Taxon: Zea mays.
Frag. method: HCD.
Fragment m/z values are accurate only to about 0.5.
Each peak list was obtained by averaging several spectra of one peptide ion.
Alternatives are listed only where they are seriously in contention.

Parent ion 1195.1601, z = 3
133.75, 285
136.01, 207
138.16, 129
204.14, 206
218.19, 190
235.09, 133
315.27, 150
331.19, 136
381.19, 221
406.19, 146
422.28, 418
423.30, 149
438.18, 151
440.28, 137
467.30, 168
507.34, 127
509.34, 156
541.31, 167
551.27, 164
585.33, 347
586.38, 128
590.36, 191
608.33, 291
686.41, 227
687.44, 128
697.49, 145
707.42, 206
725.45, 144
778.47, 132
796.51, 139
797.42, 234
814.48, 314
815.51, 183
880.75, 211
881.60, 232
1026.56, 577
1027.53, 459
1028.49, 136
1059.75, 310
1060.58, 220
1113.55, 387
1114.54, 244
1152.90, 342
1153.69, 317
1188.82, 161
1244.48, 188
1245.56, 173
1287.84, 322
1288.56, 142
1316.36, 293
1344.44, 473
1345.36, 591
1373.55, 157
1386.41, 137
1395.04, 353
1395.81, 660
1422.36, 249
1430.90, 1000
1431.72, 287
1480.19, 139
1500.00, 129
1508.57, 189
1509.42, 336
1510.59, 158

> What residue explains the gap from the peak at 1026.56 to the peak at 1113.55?
gap=86.99; residue=serine (S); residue mass=87.03

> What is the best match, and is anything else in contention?
TSC[Carbamidomethyl]GYGVATGGPTAWGLC[Carbamidomethyl]YNHEMSPDQTYC[Carbamidomethyl]DK (99%)

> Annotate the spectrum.
331.19 b3-H2O+; 406.19 b4+; 422.28 y3+; 423.30 y3+ 13C; 541.31 a5+; 551.27 b5-H2O+; 585.33 y4+; 586.38 y4+ 13C; 608.33 b6-H2O+; 686.41 y5+; 687.44 y5+ 13C; 707.42 b7-H2O+; 725.45 b7+; 778.47 b8-H2O+; 796.51 b8+; 797.42 y6-NH3+; 814.48 y6+; 815.51 y6+ 13C; 1026.56 y8+; 1027.53 y8+ 13C; 1059.75 y17++; 1113.55 y9+; 1114.54 y9+ 13C; 1152.90 y18++; 1244.48 y10+; 1245.56 y10+ 13C; 1344.44 y23++; 1373.55 y11+; 1395.04 y24++; 1508.57 y27++

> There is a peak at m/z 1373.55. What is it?
At m/z 1373.55 the ion is y11+, which denotes the last 11 residues (EMSPDQTYCDK), charge 1+.